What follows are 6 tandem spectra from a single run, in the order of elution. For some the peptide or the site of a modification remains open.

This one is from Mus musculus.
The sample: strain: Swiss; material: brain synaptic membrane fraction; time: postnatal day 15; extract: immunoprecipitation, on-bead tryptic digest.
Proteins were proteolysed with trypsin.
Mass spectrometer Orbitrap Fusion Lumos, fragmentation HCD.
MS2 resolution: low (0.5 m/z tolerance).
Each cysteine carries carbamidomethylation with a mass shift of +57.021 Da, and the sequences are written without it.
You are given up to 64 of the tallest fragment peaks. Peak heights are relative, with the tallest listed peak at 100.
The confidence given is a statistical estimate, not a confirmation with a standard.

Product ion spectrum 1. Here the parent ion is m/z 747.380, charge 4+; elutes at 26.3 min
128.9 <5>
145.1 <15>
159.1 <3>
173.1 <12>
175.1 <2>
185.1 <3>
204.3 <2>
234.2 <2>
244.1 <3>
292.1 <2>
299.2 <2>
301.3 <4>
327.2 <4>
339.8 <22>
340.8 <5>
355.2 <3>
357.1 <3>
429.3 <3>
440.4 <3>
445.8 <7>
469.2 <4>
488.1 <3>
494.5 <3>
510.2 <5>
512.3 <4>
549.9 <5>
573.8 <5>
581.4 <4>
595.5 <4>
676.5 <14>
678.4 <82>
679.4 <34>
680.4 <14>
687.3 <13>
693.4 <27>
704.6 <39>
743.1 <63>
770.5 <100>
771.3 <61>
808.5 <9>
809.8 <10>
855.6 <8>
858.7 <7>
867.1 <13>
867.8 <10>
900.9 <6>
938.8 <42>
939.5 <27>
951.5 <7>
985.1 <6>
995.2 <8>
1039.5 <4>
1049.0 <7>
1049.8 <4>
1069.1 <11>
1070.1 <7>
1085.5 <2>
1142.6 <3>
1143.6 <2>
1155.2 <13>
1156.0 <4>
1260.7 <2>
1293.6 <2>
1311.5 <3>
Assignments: 175.1 y1; 581.4 y5; 678.4 y6; 339.8 y6++; 445.8 y8++; 808.5 y15++; 951.5 y18++; 995.2 y19++; 938.8 y27+++; 173.1 b2; 357.1 b4; 1085.5 b11; 1142.6 b12; 855.6 b17++; 985.1 b20++; 1049.0 b21++; 1155.2 b23++; 770.5 b23+++; 867.8 b26+++; 1260.7 y12-NH3; 693.4 b7-H2O; 145.1 a2; 743.1 parent-H2O++++; 679.4 y6 isotope; 1143.6 b12 isotope
Top candidate: TAPSRPTSTVSGQTSNHSGN(+0.98)KPDPPPVLR (tentative, 50%); else TAPSRPTSTVSGQTSN(+0.98)HSGNKPDPPPVLR (doubtful, 35%); else TAPSRPTSTVSGQ(+0.98)TSNHSGNKPDPPPVLR (doubtful, 5%)
Same sequence; the site is what is uncertain.
From protein: Ensconsin (Map7, O88735) | Species: Mus musculus | Precursor neutral mass: 2985.491 Da

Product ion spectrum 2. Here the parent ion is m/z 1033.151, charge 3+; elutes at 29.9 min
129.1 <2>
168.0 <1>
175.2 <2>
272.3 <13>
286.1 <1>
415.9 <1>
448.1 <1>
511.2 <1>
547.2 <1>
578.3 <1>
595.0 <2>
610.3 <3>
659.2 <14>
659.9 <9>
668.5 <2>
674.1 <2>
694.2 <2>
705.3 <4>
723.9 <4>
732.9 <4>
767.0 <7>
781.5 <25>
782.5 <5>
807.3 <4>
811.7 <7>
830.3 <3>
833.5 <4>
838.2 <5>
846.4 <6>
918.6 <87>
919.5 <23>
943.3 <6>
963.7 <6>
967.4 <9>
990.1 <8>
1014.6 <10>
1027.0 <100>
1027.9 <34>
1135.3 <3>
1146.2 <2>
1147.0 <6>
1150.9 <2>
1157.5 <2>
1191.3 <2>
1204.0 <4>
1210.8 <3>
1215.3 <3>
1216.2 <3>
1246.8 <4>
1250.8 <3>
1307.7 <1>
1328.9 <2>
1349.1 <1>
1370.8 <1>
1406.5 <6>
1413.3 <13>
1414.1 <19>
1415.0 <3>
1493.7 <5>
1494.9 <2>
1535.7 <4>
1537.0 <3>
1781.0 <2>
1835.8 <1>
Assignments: 175.2 y1; 272.3 y2; 668.5 y6; 1535.7 y15; 990.1 y30+++; 286.1 b2; 659.2 b14++; 723.9 b15++; 1215.3 b25++; 1413.3 b29++; 1014.6 b11-H2O; 781.5 b16++ or b8; 967.4 b20++ or y19-H2O++; 1027.0 parent-H2O+++
Top candidate: ERRPGGAGGPPIGDEDEGGEASAEHPAVEPR isolated at M+1 (confident, 99%)
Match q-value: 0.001 | From protein: Protein phosphatase 1 regulatory subunit 12C (Ppp1r12c, Q3UMT1) | Species: Mus musculus | Precursor neutral mass: 3096.431 Da (M+1 peak)

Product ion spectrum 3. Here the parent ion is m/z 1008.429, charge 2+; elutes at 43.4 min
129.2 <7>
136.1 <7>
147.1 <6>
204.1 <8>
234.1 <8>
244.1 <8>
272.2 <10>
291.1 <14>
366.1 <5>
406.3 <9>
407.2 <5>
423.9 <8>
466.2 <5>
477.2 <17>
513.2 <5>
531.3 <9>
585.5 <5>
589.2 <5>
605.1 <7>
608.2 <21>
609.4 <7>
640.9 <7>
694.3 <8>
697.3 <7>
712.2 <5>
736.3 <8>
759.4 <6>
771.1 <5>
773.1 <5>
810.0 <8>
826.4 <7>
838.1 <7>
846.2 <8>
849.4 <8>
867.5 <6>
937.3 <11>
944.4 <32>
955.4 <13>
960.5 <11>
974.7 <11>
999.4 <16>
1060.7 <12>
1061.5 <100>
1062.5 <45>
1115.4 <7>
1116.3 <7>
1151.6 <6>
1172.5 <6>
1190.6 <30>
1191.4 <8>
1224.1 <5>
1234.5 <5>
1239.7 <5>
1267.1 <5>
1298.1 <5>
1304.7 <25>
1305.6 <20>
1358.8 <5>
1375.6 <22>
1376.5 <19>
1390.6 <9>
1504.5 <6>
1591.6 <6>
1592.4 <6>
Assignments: 291.1 y3; 406.3 y4; 477.2 y5; 608.2 y6; 736.3 y7; 849.4 y8; 1061.5 y10; 531.3 y10++; 1190.6 y11; 1304.7 y12; 1375.6 y13; 1591.6 y15; 712.2 b7; 826.4 b8; 955.4 b9; 129.2 y1-H2O; 1172.5 y11-H2O; 244.1 b3-H2O; 694.3 b7-H2O; 937.3 b9-H2O; 1390.6 b13-H2O; 234.1 y2 or a3; 999.4 parent-H2O++; 136.1 Imm-Y; 609.4 y6 isotope; 1062.5 y10 isotope; 1191.4 y11 isotope; 1305.6 y12 isotope; 1376.5 y13 isotope; 1592.4 y15 isotope
Top candidate: SSSYSEANEPDLQMAN(+0.98)GSK (confident, 99%)
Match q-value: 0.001 | From protein: Disabled homolog 2-interacting protein (Dab2ip, Q3UHC7) | Species: Mus musculus | Precursor neutral mass: 2014.843 Da

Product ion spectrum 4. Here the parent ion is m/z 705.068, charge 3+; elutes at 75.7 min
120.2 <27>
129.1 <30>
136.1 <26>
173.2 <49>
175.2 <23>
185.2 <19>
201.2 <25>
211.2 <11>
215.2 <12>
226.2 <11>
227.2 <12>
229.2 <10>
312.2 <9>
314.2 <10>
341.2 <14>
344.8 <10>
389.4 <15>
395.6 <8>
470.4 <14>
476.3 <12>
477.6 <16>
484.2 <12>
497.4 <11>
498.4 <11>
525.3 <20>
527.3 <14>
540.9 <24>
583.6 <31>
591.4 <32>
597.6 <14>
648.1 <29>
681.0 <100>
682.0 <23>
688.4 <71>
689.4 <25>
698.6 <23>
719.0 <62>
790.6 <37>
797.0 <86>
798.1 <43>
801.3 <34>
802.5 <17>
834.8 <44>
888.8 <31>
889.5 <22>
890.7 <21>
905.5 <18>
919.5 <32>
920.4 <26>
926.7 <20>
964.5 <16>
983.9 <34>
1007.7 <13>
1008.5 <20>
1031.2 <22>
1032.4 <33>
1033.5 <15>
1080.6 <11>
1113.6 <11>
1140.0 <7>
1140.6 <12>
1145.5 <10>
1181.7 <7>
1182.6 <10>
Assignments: 175.2 y1; 173.2 y3++; 476.3 y4; 591.4 y5; 790.6 y7; 919.5 y8; 1032.4 y9; 1145.5 y10; 964.5 y17++; 129.1 b3++; 498.4 b5; 1080.6 b10; 540.9 b10++; 597.6 b11++; 229.2 a3; 1033.5 y9 isotope
Top candidate: KGAQIIKEVLLEAQDMAVR isolated at M+1 (confident, 99%)
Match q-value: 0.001 | From protein: Large ribosomal subunit protein uL22m (Mrpl22, Q8BU88) | Species: Mus musculus | Precursor neutral mass: 2112.182 Da (M+1 peak)

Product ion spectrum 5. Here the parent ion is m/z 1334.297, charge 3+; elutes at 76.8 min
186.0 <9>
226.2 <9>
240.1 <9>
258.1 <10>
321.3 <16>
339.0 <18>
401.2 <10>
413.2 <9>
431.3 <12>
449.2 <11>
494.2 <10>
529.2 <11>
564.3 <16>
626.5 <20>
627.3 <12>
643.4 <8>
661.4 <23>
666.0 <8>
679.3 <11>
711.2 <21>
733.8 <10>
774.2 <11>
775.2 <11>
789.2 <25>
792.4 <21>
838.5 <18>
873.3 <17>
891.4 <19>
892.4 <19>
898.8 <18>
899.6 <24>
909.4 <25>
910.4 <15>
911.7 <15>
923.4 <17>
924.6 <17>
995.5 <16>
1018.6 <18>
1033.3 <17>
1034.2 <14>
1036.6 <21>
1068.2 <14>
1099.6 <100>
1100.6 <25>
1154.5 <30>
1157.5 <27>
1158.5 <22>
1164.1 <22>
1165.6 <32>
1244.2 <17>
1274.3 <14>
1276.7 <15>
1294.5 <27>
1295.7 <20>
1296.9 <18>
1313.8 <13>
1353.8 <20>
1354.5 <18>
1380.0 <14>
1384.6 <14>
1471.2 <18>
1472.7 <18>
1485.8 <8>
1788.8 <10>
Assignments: 321.3 y3; 449.2 y4; 564.3 y5; 711.2 y6; 1068.2 y9; 1472.7 y13; 899.6 y16++; 1099.6 y20++; 258.1 b2; 923.4 b8; 1036.6 b9; 1165.6 b10; 1294.5 b11; 789.2 b14++; 838.5 b15++; 240.1 b2-H2O; 792.4 b7-H2O; 1018.6 b9-H2O
Top candidate: EQVPARELLEEGPQVQPSSEPEVSSTQ(+0.98)EDLFDQSSK (tentative, 60%); else EQVPARELLEEGPQVQ(+0.98)PSSEPEVSSTQEDLFDQSSK (doubtful, 5%)
Same sequence; the site is what is uncertain.
Precursor neutral mass: 3999.869 Da

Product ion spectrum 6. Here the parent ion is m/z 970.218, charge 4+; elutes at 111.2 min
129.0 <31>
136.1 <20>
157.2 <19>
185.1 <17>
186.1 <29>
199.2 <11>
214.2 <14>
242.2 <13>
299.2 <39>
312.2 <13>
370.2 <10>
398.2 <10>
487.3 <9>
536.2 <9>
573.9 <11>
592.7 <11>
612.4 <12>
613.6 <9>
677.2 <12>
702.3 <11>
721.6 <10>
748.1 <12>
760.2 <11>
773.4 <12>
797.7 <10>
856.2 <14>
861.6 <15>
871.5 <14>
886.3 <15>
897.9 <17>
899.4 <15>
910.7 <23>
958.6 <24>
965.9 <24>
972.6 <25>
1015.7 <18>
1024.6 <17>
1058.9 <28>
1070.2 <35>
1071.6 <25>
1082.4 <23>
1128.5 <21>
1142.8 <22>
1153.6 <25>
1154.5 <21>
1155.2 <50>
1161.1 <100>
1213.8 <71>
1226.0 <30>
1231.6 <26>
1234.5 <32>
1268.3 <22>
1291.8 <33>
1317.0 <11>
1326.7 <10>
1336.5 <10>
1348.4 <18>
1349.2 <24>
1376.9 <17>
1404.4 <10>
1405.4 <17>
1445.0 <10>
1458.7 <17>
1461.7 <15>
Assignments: 312.2 y2; 702.3 y5; 773.4 y6; 612.4 y10++; 1336.5 y11; 1128.5 y19++; 1348.4 y23++; 899.4 y23+++; 1376.9 y24++; 1458.7 y25++; 972.6 y25+++; 1015.7 y26+++; 1070.2 y27+++; 1161.1 y30+++; 185.1 b2; 299.2 b3; 398.2 b4; 1153.6 b21-H2O++; 370.2 a4; 157.2 a2 or y1-H2O; 965.9 parent-H2O++++; 136.1 Imm-Y
Top candidate: AINVGTDYEYGVLN(+0.98)IHLTAYDMSLAESYAQYVHR (doubtful, 20%); else AINVGTDYEYGVLNIHLTAYDMSLAESYAQYVHR isolated at M+1 (doubtful, 10%)
Deamidation and a 13C precursor both add about 1 Da.
Precursor neutral mass: 3876.843 Da